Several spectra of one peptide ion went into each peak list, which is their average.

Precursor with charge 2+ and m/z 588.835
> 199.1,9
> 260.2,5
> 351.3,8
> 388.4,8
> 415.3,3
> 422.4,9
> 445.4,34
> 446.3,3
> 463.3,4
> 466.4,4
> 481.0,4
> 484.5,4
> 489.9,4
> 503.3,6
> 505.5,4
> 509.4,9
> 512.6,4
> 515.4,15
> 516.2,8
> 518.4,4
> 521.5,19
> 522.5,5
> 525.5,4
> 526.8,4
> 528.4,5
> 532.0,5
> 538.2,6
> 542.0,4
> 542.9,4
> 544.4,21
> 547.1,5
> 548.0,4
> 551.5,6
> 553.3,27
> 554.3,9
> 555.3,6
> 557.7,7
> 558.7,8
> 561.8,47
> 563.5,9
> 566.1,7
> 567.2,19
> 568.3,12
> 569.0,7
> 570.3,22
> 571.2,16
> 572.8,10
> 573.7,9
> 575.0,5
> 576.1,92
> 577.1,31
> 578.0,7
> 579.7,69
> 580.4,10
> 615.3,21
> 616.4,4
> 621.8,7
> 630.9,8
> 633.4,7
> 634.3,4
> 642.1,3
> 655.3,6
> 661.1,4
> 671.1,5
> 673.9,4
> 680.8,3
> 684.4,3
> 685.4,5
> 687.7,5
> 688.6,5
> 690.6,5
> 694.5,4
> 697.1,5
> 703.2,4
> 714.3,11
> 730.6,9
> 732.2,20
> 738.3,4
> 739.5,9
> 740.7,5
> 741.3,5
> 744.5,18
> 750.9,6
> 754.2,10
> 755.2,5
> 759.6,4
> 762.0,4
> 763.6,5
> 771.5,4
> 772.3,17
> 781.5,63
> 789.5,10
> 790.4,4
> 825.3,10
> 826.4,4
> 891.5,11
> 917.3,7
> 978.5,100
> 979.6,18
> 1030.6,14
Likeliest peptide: VVSFEAVGQLK
ID confidence: 0.99
Mods: none
Molecular formula: C54H89N13O16
Calculated monoisotopic mass: 1175.6550 Da
Matched intensity: 32%
Bond coverage: 8 of 10
Protein match: Glutathione gamma-glutamylcysteinyltransferase (SPAC3H1.10, Q10075)
Order not fixed by the main ion series: E5-A6
Annotation: b2 (199.1); y2 (260.2); y3 (388.4); b4-H2O (415.3); y4 (445.4); y5 (544.4); prec-H2O^2+ (579.7); y6 or b6-H2O (615.3); b6 (633.4); b7-H2O (714.3); y7 (744.5); b8-H2O (771.5); b8 (789.5); b8 M+1 (790.4); y8 (891.5); y9 (978.5); y9 M+1 (979.6); b10 (1030.6)

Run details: The origin of the sample is Schizosaccharomyces pombe. The spectra were recorded with CID fragmentation. The fragment scans are low resolution (about ±0.5 m/z).